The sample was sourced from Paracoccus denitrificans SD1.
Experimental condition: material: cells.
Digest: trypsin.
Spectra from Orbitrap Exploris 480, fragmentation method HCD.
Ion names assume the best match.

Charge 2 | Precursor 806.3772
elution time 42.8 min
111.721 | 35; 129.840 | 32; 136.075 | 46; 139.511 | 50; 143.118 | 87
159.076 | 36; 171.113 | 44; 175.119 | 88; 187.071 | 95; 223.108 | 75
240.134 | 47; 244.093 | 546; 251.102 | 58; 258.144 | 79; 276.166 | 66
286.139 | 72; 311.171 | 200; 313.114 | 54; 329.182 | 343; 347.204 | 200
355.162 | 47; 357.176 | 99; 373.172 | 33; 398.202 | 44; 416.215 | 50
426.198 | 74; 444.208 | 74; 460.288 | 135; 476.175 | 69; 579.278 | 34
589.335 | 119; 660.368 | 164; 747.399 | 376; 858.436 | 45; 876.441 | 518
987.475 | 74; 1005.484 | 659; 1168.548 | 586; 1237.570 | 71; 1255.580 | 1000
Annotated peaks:
- 175.119: y1 +R
- 276.166: y2 +T
- 347.204: y3 +A
- 460.288: y4 +I
- 589.335: y5 +E
- 660.368: y6 +A
- 747.399: y7 +S
- 876.441: y8 +E
- 1005.484: y9 +E
- 1168.548: y10 +Y
- 1255.580: y11 +S
- 187.071: b2 +AD
- 244.093: b3 +G
- 357.176: b4 +L
- 444.208: b5 +S
- 858.436: y8-H2O
- 987.475: y9-H2O
- 1237.570: y11-H2O
- 426.198: b5-H2O
- 159.076: a2
- 329.182: a4
- 416.215: a5
- 143.118: internal GL-CO
- 171.113: internal GL
- 223.108: internal SY-CO
- 240.134: internal GLS-H2O
- 251.102: internal SY
- 258.144: internal GLS
- 286.139: internal DGL
- 373.172: internal DGLS
- 136.075: immonium Y
Best hit: ADGLSYEESAEIATR
Certainty: secure
Calculated monoisotopic mass: 1610.7424 Da; Error: -1.6 ppm; Bonds covered: 13 of 14; Taxon: Paracoccus denitrificans